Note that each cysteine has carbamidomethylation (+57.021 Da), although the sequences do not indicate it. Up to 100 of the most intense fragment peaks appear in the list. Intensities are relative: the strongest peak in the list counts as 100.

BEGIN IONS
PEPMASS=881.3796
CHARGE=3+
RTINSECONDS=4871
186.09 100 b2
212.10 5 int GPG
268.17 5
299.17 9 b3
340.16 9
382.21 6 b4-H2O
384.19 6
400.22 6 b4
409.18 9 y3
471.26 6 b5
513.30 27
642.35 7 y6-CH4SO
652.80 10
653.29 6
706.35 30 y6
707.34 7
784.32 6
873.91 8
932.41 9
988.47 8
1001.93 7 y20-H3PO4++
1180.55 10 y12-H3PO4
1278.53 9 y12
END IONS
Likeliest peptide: GQITAAGT[+79.9663]PTGTLN[+0.9840]GHGPGS[+79.9663]PSIM[+15.9949]DK, probability 0.60; alternatively GQITAAGT[+79.9663]PTGTLNGHGPGS[+79.9663]PSIM[+15.9949]DK isolated at M+1, probability 0.20
Deamidation and a 13C precursor both add about 1 Da.
Observed mass: 2641.117 Da

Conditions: The material is from Caenorhabditis elegans. Experimental condition: material: whole animals, neuronal proteins labelled by TurboID; genotype: pan-neuronal pkc-1(A160E) gain of function; pan-neuronal TurboID; time: young adult; extract: streptavidin-enriched proteins, phosphopeptides. Digestion enzyme: trypsin. MS/MS on Q Exactive HF, fragmentation by HCD.